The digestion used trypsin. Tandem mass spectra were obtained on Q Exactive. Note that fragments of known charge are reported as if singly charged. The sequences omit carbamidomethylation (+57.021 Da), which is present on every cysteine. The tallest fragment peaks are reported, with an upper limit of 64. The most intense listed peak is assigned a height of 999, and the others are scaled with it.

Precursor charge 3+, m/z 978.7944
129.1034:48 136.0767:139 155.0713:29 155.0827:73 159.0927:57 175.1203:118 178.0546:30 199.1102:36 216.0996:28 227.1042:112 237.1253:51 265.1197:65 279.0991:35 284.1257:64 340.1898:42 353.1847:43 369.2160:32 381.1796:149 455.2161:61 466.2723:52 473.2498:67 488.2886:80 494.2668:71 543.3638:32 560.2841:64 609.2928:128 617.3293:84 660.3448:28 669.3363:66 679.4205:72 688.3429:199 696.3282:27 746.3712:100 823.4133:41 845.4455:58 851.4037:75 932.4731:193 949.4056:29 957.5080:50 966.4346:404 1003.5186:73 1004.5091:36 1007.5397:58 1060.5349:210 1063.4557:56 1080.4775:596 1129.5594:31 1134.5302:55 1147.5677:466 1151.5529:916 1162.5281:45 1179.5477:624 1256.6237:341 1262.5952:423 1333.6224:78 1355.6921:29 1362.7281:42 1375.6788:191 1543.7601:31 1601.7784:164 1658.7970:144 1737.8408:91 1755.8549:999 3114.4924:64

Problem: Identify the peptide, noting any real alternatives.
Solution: RGSTASQYDNVPGPELDSGASVEEALER
Confidence in the match: confident

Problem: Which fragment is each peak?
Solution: 1755.8549 = y17; 1151.5529 = a11; 1179.5477 = b11; 1080.4775 = b10; 1147.5677 = y11; 1262.5952 = y12; 966.4346 = b9; 1060.5349 = y10; 688.3429 = b7; 932.4731 = y8; 1375.6788 = y13; 1601.7784 = y15; 381.1796 = internal-PGPE; 1658.7970 = y16; 136.0767 = Imm-Y; 609.2928 = internal-PGPELD; 175.1203 = y1; 227.1042 = internal-PE; 746.3712 = y6; 1737.8408 = y17-H2O; 617.3293 = y5; 488.2886 = y4; 1333.6224 = b13; 851.4037 = b8; 155.0827 = internal-PG; 1003.5186 = y9; 494.2668 = internal-PGPEL; 473.2498 = b5; 284.1257 = internal-GPE; 560.2841 = b6; 455.2161 = internal-PELD; 845.4455 = y7; 1063.4557 = b10-NH3; 237.1253 = b5++; 1162.5281 = b11-NH3; 340.1898 = internal-PEL; 823.4133 = a8; 199.1102 = internal-PE-CO; 279.0991 = internal-YD; 1129.5594 = y11-H2O; 949.4056 = b9-NH3; 660.3448 = a7; 216.0996 = internal-SQ

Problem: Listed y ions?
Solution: y1, y4, y5, y6, y7, y8, y9, y10, y11, y12, y13, y15, y16 and y17.

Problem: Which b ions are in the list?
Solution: b5, b6, b7, b8, b9, b10, b11 and b13.